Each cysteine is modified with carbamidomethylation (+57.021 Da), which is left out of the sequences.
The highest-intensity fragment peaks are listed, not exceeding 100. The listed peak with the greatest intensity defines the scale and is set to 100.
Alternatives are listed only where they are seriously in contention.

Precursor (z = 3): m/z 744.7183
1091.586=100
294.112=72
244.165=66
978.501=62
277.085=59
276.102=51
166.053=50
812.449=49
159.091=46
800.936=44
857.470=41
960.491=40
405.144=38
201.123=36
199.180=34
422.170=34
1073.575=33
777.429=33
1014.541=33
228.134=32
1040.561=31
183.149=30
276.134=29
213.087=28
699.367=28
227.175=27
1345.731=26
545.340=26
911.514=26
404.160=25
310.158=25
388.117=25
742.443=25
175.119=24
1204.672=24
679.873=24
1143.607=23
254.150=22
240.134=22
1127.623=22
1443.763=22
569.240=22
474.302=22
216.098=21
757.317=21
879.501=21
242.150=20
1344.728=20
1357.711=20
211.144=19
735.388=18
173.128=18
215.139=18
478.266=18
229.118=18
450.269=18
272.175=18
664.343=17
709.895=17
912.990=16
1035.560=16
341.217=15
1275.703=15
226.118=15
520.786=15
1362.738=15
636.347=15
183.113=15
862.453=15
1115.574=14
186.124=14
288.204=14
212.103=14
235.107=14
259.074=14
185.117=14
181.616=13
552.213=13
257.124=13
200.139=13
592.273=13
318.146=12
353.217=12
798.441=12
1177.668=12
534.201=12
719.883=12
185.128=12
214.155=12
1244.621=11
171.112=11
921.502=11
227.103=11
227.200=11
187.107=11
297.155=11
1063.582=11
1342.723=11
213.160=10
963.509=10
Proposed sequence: KYSVWIGGSILASLSTFQQM[Oxidation]
How sure: secure
Mods: oxidation on M20; Chemical formula: C102H158N24O30S; Mass error: +1.5 ppm; Explained intensity: 38%; Backbone bonds with an ion: 13 of 19; Measured neutral mass: 2231.133 Da; Peptide ends: one end was not made by the enzyme; Order not shown by the fragments: K1-V4, G7-S9, S15-T16
Assignments: 159.091 imm(W), 166.053 y(1), 228.134 int IGG, 276.102 y(2)-H2O, 277.085 y(2)-NH3, 294.112 y(2), 404.160 y(3)-H2O, 405.144 y(3)-NH3, 422.170 y(3), 450.269 a(4), 478.266 b(4), 552.213 y(4)-NH3, 569.240 y(4), 636.347 a(5), 664.343 b(5), 757.317 y(6), 777.429 b(6), 960.491 b(9)-H2O, 978.501 b(9), 1073.575 b(10)-H2O, 1091.586 b(10), 1204.672 b(11), 1275.703 b(12), 1344.728 b(13)-H2O, 1345.731 b(13)-H2O iso1, 1362.738 b(13)

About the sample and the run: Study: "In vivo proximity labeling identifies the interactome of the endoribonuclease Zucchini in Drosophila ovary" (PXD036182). Sample species: Drosophila melanogaster. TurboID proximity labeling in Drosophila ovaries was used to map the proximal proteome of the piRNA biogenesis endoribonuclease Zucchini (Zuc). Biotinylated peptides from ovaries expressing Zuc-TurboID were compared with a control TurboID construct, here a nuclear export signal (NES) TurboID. Sample details: material: ovary; genotype: transgenic Zucchini-TurboID; treatment: bait: Zucchini-TurboID; extract: streptavidin-enriched biotinylated peptides. Digestion enzyme: trypsin. Recorded with HCD fragmentation (instrument: Orbitrap Eclipse).